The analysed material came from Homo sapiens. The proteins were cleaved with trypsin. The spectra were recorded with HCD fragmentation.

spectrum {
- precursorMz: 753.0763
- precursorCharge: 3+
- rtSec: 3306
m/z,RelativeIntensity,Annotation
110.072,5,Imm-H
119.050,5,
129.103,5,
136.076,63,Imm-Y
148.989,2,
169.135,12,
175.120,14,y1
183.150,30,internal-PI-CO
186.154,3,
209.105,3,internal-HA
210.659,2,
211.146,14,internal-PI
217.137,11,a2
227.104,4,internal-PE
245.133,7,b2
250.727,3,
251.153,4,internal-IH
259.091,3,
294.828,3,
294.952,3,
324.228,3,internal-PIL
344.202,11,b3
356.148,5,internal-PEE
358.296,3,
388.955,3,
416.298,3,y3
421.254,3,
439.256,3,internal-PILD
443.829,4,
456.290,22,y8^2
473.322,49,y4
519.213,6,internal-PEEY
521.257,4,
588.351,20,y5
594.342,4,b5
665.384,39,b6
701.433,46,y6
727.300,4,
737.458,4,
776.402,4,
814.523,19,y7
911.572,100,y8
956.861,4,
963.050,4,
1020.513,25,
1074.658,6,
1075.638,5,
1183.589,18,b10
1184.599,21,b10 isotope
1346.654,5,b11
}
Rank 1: LMVIHAPEEYYPILDGLKR
Reliability: secure
Next best: none
Monoisotopic mass: 2256.1977 Da | Precursor mass error: +4.2 ppm | Protein match: Alpha-1,3-mannosyl-glycoprotein 4-beta-N-acetylglucosaminyltransferase C (MGAT4C, Q9UBM8) | Protein positions: 169-187 | Species: Homo sapiens | Order taken from the database: L1-M2, I4-H5, P7-Y10, L17-K18